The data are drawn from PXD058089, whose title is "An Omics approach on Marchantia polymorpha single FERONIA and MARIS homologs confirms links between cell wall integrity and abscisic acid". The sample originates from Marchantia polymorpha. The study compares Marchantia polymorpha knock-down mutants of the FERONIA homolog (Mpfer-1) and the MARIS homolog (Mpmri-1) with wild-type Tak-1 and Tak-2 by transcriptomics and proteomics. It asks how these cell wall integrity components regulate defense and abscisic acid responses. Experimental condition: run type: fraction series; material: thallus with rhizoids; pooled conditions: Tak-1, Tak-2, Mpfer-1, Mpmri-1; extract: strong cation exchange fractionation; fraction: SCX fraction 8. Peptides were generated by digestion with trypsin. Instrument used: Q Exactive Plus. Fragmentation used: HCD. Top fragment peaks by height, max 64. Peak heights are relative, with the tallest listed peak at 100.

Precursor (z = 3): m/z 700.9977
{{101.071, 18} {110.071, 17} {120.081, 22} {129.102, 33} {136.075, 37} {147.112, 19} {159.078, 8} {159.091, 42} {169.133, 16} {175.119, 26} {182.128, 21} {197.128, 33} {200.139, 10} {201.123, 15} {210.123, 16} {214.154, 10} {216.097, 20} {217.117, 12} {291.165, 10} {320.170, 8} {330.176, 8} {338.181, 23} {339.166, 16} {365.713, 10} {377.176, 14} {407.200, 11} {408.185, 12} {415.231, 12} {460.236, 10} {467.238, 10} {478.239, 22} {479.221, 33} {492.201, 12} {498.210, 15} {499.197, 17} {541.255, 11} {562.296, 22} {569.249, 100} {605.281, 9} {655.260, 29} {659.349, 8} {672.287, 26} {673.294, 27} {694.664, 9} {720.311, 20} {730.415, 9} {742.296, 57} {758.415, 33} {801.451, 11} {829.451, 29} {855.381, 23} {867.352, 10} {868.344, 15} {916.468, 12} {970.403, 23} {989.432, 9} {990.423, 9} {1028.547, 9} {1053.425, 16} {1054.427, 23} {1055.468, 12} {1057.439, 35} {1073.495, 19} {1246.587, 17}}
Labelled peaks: [(742.296, "y6"), (136.075, "imm. Y"), (1057.439, "y9"), (758.415, "b6"), (829.451, "b7"), (655.260, "y5"), (175.119, "y1"), (672.287, "y12++"), (855.381, "y7"), (970.403, "y8"), (562.296, "b4"), (101.071, "imm. Q"), (1246.587, "b11"), (377.176, "y3"), (415.231, "b7++"), (492.201, "y4"), (801.451, "a7"), (730.415, "a6"), (320.170, "b2"), (659.349, "b5"), (330.176, "b5++")]
Peptide: YRIEPVASQSDLSYDSDR
Match confidence: 99%
Molecular formula: C89H137N25O34 | Monoisotopic mass: 2099.9760 Da | Share of listed intensity explained: 36% | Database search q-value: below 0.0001 | Source protein: Uncharacterized protein (AXG93_509s1520, A0A176W9I3) | Location: 339-356 | Taxon: Marchantia polymorpha | Neutral mass: 2099.971 Da